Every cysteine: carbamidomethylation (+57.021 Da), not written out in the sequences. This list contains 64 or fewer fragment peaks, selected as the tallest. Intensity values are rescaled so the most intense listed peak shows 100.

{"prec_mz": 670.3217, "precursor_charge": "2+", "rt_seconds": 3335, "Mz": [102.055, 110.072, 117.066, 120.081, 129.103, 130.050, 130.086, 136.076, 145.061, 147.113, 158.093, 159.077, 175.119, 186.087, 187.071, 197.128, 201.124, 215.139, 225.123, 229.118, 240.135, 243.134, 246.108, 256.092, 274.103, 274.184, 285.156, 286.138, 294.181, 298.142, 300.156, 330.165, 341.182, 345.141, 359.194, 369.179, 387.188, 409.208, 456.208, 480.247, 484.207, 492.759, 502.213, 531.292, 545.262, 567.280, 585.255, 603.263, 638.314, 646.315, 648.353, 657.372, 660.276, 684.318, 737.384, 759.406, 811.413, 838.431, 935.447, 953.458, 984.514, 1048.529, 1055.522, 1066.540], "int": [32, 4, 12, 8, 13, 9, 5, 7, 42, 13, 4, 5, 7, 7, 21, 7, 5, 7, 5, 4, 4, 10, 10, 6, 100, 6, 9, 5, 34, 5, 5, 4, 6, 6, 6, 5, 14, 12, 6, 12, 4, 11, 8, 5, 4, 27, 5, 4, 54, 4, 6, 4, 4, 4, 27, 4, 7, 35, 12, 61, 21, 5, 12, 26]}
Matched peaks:
| m/z | ion |
|---|---|
| 147.11 | y1 |
| 294.18 | y2 |
| 409.21 | y3 |
| 480.25 | y4 |
| 567.28 | y5 |
| 638.31 | y6 |
| 737.38 | y7 |
| 838.43 | y8 |
| 953.46 | y9 |
| 1066.54 | y10 |
| 145.06 | b2 |
| 274.10 | b3 |
| 387.19 | b4 |
| 502.21 | b5 |
| 603.26 | b6 |
| 129.10 | y1-H2O |
| 130.09 | y1-NH3 |
| 935.45 | y9-H2O |
| 1048.53 | y10-H2O |
| 256.09 | b3-H2O |
| 369.18 | b4-H2O |
| 484.21 | b5-H2O |
| 585.26 | b6-H2O |
| 684.32 | b7-H2O |
| 117.07 | a2 |
| 246.11 | a3 |
| 359.19 | a4 |
| 159.08 | internal AS |
| 187.07 | internal GE |
| 201.12 | internal TV |
| 215.14 | internal EL-CO |
| 225.12 | internal EL-H2O |
| 229.12 | internal LD |
| 243.13 | internal EL |
| 300.16 | internal GEL |
| 330.17 | internal LDT |
| 345.14 | internal ASAD |
| 102.06 | immonium E |
| 120.08 | immonium F |
Interpretation: SGELDTVASADFK
Assignment confidence: firm, 99%
PTMs: none
Formula: C57H90N14O23
Calculated mass: 1338.6303 Da
Share of listed intensity explained: 80%
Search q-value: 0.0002
Measured neutral mass: 1338.629 Da
Order taken from the database: S1-G2

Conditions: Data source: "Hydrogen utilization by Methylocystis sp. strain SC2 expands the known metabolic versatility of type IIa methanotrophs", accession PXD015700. Origin (species): Methylocystis hydrogenophila. Experimental condition: strain: SC2; material: cells. Proteins were proteolysed with trypsin. Measured on Q Exactive.